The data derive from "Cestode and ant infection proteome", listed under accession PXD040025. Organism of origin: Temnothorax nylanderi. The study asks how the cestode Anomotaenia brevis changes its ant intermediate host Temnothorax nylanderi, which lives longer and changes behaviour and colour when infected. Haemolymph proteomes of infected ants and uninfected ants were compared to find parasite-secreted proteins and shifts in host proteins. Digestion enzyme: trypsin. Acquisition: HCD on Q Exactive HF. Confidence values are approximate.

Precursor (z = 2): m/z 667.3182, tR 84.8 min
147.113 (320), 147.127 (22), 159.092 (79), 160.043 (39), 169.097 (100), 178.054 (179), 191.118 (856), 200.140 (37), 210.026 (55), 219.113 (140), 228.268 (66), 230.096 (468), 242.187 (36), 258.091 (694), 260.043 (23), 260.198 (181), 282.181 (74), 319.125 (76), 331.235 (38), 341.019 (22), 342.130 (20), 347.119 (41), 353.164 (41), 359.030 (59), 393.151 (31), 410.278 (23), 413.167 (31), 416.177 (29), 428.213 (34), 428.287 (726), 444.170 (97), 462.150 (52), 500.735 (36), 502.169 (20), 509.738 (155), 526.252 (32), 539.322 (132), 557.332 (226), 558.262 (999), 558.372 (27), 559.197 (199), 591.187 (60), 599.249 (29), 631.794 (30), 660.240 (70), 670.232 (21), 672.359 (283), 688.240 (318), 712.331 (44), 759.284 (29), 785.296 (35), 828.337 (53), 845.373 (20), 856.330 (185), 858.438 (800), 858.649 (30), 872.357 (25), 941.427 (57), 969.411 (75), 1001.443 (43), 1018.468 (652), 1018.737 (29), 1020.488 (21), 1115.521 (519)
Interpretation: AFPC[Carbamidomethyl]WDEPALK
Reliability: 50%
Also possible: AFPC[Carbamidomethyl]WDEPAIK, probability 50%
Ion assignments, taking the likeliest candidate:
558.262: y9++
191.118: a2
858.438: y7
428.287: y4
258.091: internal PC[Carbamidomethyl]
1018.468: y8
1115.521: y9
230.096: internal PC[Carbamidomethyl]-CO
147.113: y1
688.240: internal PC[Carbamidomethyl]WDE
672.359: y6
557.332: y5
559.197: internal PC[Carbamidomethyl]WD
260.198: y2
509.738: y8++
219.113: b2
539.322: y5-H2O
169.097: internal PA
444.170: internal PC[Carbamidomethyl]W
159.092: imm W
319.125: internal C[Carbamidomethyl]W-CO
282.181: internal PAL
591.187: internal C[Carbamidomethyl]WDE
1001.443: y8-NH3
347.119: internal C[Carbamidomethyl]W
331.235: y3
500.735: y8-H2O++
242.187: y2-H2O
785.296: internal PC[Carbamidomethyl]WDEP
413.167: internal DEPA
631.794: y10++
410.278: y4-H2O
342.130: internal DEP